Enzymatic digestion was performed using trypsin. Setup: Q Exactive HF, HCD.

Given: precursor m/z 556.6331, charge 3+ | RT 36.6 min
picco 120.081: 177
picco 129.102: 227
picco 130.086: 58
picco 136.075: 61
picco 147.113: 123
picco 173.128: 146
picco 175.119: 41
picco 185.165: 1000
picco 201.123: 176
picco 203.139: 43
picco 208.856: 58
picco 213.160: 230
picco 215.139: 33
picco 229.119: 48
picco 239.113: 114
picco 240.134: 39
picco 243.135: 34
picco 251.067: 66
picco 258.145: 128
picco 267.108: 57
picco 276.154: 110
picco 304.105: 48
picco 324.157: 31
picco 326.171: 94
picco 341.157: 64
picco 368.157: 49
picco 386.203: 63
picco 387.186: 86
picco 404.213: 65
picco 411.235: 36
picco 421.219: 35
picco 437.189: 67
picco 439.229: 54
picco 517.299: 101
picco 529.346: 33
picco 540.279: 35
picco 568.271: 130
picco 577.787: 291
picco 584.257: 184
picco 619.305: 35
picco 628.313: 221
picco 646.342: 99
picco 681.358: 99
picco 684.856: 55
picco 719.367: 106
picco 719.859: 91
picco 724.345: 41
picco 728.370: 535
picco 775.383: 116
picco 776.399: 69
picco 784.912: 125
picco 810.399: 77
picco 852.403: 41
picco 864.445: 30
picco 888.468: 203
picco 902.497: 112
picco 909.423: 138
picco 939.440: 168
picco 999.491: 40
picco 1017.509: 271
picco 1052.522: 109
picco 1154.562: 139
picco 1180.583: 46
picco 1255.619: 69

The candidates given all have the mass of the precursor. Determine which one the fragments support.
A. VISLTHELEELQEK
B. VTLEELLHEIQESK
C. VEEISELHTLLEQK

Candidate A: VISLTHELEELQEK.

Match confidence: 99%
Labelled peaks: {"y1-H2O": 129.102, "y1-NH3": 130.086, "y1": 147.113, "int IS-CO": 173.128, "a2": 185.165, "int IS": 201.123, "b2": 213.160, "int LT": 215.139, "int TH": 239.113, "int EL": 243.135, "y2-H2O": 258.145, "int HE": 267.108, "y2": 276.154, "int THE": 368.157, "y3-H2O": 386.203, "y3-NH3": 387.186, "y3": 404.213, "int SLTH": 439.229, "y4": 517.299, "y9²⁺": 577.787, "y10-H2O²⁺": 619.305, "y10²⁺": 628.313, "y5": 646.342, "y11²⁺": 684.856, "y12-H2O²⁺": 719.367, "y12-NH3²⁺": 719.859, "y12²⁺": 728.370, "y6": 775.383, "y13-NH3²⁺": 776.399, "y13²⁺": 784.912, "y7": 888.468, "y8-H2O": 999.491, "y8": 1017.509, "y9": 1154.562, "y10": 1255.619}